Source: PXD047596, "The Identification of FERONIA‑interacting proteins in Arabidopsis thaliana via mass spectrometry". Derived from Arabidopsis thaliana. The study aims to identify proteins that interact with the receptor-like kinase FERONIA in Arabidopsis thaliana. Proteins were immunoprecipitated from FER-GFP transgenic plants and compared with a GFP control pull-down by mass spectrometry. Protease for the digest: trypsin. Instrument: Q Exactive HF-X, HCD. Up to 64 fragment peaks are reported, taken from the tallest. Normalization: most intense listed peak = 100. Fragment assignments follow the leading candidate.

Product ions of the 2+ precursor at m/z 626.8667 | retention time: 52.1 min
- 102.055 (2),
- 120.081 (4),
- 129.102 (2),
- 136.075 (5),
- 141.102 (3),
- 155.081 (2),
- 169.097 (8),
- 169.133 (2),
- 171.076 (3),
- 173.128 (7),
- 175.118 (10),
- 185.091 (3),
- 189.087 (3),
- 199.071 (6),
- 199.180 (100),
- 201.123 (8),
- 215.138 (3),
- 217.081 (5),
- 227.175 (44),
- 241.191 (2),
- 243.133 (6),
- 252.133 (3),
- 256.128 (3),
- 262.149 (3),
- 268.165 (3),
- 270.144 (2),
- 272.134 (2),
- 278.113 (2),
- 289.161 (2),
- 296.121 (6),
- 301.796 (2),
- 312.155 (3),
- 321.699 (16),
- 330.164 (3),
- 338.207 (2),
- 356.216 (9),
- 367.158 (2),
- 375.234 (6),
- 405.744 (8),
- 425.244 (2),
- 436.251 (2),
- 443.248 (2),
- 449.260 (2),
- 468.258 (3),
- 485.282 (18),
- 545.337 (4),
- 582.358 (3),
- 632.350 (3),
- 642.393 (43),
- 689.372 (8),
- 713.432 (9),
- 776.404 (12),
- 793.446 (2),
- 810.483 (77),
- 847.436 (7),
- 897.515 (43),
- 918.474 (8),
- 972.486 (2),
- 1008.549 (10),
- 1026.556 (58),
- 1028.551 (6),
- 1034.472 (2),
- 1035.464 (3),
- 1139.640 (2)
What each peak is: {"102.055": "imm E", "141.102": "internal PA-CO", "155.081": "internal PG", "169.097": "internal PA", "173.128": "internal IS-CO", "175.118": "y1", "185.091": "internal SP", "189.087": "internal ES-CO", "199.071": "internal ES-H2O", "199.180": "a2", "201.123": "internal IS", "215.138": "internal IE-CO", "217.081": "internal ES", "227.175": "b2", "243.133": "internal IE", "256.128": "internal SPA", "262.149": "y2", "268.165": "internal PGI", "312.155": "internal IES-H2O", "321.699": "y6(2+)", "330.164": "internal IES", "338.207": "b3-H2O", "356.216": "b3", "375.234": "y3", "405.744": "y8(2+)", "436.251": "internal PAPGI", "443.248": "b4", "449.260": "y9(2+)", "545.337": "y5", "642.393": "y6", "713.432": "y7", "810.483": "y8", "897.515": "y9", "1008.549": "y10-H2O", "1026.556": "y10", "1139.640": "y11"}
Interpretation: LIESPAPGIISR
ID confidence: firm, 99%
Modifications: none | Mass error: +0.1 ppm | Cleavages seen: 10 of 11 | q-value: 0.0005 | Order not fixed by the main ion series: G8-I9